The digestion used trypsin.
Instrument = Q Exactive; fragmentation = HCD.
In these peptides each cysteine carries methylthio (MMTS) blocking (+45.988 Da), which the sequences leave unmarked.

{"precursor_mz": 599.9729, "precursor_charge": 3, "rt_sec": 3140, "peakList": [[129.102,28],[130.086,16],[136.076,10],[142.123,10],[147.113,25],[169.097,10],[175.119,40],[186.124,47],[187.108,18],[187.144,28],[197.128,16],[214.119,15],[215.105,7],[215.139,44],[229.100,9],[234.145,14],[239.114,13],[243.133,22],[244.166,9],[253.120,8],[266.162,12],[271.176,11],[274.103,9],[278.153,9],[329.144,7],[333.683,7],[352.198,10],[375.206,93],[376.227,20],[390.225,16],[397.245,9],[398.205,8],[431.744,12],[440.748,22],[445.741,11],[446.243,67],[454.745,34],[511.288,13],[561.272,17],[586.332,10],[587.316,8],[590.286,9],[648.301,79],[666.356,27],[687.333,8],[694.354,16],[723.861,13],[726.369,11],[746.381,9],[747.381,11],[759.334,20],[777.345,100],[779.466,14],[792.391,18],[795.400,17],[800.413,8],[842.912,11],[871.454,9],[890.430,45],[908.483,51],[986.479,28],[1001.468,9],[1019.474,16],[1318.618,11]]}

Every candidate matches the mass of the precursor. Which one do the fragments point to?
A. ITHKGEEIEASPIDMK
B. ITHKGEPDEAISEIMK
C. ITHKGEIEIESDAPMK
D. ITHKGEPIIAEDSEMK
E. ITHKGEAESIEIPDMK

Answer: C
b and y ion matches: 15 for A, 10 for B, 21 for C, 10 for D and 10 for E.

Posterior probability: 99%
Marked peaks: 129.10 (y(1)-18), 130.09 (y(1)-17), 147.11 (y(1)), 169.10 (internal AP), 186.12 (internal KG), 187.14 (a(2)), 197.13 (b(2)-18), 215.14 (b(2)), 229.10 (internal PM), 239.11 (internal TH), 243.13 (internal EI), 266.16 (internal HK), 274.10 (internal SDA), 278.15 (y(2)), 333.68 (b(6)^2+), 352.20 (b(3)), 375.21 (y(3)), 390.23 (b(7)^2+), 445.74 (b(8)-18^2+), 446.24 (y(4)), 454.75 (b(8)^2+), 511.29 (b(9)^2+), 561.27 (y(5)), 648.30 (y(6)), 666.36 (b(6)), 723.86 (y(13)^2+), 759.33 (y(7)-18), 777.35 (y(7)), 792.39 (y(14)^2+), 842.91 (y(15)^2+), 890.43 (y(8)), 908.48 (b(8)), 1001.47 (y(9)-18), 1019.47 (y(9)), 1318.62 (y(12))